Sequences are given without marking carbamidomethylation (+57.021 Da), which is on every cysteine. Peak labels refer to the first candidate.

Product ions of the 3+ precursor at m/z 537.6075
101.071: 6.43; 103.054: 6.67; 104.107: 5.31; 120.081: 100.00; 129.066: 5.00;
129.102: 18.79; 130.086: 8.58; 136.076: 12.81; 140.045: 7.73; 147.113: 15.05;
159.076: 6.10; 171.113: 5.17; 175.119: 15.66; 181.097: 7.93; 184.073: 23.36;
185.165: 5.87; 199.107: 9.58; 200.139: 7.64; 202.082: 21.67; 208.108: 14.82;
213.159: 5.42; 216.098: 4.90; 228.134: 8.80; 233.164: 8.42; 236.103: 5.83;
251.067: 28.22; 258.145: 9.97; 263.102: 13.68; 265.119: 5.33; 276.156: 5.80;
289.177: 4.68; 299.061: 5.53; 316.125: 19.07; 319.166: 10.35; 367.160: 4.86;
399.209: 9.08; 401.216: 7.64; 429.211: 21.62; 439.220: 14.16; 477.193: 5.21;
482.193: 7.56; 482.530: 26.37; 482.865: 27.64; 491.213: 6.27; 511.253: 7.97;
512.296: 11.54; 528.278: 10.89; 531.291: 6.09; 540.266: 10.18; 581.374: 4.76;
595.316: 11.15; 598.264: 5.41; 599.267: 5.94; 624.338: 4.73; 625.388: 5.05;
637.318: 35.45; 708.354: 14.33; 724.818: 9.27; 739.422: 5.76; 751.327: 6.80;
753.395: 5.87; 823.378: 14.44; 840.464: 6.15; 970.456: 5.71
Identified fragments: 120.081 = imm. F; 637.318 = y5; 184.073 = b2-H2O; 202.082 = b2; 429.211 = b4; 316.125 = b3; 129.102 = y1-H2O; 147.113 = y1; 823.378 = y7; 708.354 = y6; 439.220 = y3; 263.102 = int. FD; 136.076 = imm. Y; 528.278 = b5; 319.166 = y5(2+); 540.266 = y4; 258.145 = y2-H2O; 199.107 = int. PT; 228.134 = int. NL; 130.086 = y1-NH3; 511.253 = b5-NH3; 181.097 = int. PT-H2O; 401.216 = a4; 200.139 = int. NL-CO; 491.213 = int. PTYE; 185.165 = int. LV-CO; 753.395 = y13-H2O(2+); 276.156 = y2; 970.456 = y8; 213.159 = int. LV; 265.119 = int. TY; 171.113 = int. PT-CO; 624.338 = b6-NH3
Leading candidate: SNNLVLFDAPTYEK
Certainty: high, 99%
Lower-ranked matches: none close
PTMs: none | Monoisotopic mass: 1609.7988 Da | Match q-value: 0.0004 | Source protein: 40S ribosomal protein S25 (D9Q98_002564, A0A9D4TU23) | Position in protein: 36-49 | Protein's organism: Chlorella vulgaris | Stretches of unproven order: S1-N2

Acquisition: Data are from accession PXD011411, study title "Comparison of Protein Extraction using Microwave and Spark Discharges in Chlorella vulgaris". Sample from Chlorella vulgaris. Recorded for this sample: material: whole cells; treatment: spark discharge; extract: pellet; time: directly processed. Digestion: trypsin. Measured on Q Exactive (HCD).